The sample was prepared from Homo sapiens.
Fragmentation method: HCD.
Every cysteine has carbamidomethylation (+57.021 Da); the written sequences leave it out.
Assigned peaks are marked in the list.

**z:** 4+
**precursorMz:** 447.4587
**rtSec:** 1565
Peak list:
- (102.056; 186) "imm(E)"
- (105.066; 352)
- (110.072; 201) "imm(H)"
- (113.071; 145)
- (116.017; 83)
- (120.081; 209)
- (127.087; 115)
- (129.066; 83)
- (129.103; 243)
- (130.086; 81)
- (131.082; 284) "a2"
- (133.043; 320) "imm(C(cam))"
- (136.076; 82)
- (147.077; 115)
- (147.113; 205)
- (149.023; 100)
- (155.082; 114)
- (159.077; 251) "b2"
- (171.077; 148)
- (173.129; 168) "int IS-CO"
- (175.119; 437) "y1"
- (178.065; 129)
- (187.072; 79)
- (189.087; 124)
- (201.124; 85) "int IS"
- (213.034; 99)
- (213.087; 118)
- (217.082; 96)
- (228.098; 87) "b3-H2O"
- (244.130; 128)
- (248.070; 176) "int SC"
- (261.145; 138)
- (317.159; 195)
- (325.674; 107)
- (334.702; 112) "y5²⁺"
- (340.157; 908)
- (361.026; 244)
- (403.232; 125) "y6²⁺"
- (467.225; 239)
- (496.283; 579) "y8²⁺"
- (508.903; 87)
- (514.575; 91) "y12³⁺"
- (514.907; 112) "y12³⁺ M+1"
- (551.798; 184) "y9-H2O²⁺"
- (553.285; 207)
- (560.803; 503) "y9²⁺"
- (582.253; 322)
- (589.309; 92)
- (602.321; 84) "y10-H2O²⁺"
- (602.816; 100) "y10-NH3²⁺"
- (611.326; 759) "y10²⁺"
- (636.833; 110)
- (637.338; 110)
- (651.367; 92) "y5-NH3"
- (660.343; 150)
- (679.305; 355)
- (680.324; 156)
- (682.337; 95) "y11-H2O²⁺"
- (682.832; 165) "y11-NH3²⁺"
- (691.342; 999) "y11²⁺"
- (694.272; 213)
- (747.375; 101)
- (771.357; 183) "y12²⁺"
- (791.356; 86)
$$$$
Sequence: ASSCCTEVSHHISRR, secure, 99%
PTMs: only the fixed ones
Theoretical neutral mass: 1785.7999 Da
Explained intensity: 49%